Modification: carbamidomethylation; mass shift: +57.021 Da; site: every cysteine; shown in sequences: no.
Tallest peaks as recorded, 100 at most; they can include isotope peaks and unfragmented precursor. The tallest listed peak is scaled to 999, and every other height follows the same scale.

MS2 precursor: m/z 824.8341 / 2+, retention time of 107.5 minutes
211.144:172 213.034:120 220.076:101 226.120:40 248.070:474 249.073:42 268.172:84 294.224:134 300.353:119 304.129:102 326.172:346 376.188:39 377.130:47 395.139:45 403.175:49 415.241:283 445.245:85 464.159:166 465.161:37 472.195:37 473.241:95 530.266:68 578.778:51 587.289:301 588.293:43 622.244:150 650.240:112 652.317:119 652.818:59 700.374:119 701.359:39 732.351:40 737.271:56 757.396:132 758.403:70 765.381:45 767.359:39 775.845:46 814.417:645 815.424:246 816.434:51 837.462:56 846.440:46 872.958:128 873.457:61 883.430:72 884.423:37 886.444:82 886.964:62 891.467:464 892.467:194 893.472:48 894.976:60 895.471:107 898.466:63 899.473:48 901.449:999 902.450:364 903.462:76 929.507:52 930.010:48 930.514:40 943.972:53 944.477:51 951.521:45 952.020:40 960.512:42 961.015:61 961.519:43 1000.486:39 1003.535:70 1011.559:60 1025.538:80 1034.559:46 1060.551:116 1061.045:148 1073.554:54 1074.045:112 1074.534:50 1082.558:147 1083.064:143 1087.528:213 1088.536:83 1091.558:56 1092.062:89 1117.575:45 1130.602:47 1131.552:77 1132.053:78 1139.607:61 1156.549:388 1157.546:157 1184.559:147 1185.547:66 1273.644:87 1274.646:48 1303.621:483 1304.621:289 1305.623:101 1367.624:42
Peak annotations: y2 +SR(+6) (268.17) | y3 +F (415.24) | y4 +D (530.27) | y5 +G (587.29) | y6 +L (700.37) | y7 +G (757.40) | y8 +G (814.42) | y9 +S (901.45) | y10 +W (1087.53) | b2 +SC (248.07) | b3 +F (395.14) | y11-H3PO4 (1156.55) | y11-H3PO4++ (578.78) | y12-H3PO4 (1303.62) | y12-H3PO4++ (652.32) | b3-H2O (377.13) | b4-H3PO4 (464.16) | b5-H3PO4 (650.24) | b6-H3PO4 (737.27) | a2 (220.08) | precursor-H3PO4++ (775.85) | b2 13C (249.07) | b4-H3PO4 13C (465.16) | y5 13C (588.29) | y12-H3PO4++ 13C (652.82) | y7 13C (758.40) | y8 13C (815.42) | y8 13C2 (816.43) | y9 13C (902.45) | y9 13C2 (903.46) | y10 13C (1088.54) | y11-H3PO4 13C (1157.55) | y12-H3PO4 13C (1304.62) | y12-H3PO4 13C2 (1305.62)
Proposed sequence: SCFS(ph)WSGGLGDFSR(+6)
Estimated confidence: 99%
Mods: phosphorylation on S4 and a heavy SILAC label on R14 | Calculated monoisotopic mass: 1647.6484 Da | Precursor error: +3.2 ppm | Matched intensity: 54% | Cleavages seen: 11 of 13 | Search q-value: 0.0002 | Species: Homo sapiens | Precursor neutral mass: 1647.654 Da

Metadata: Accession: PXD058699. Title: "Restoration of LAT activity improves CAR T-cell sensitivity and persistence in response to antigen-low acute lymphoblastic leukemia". Sample source (organism): Homo sapiens. Recorded for this sample: strain: Jurkat (CD22BBz CAR clone) co-incubated with NALM6; material: cells; time: 15 min co-incubation; extract: phosphopeptides (TiO2 and Fe-NTA enrichment); fraction: high pH fraction 11. Protease for the digest: trypsin. Mass spectrometer Q Exactive HF-X, fragmentation HCD.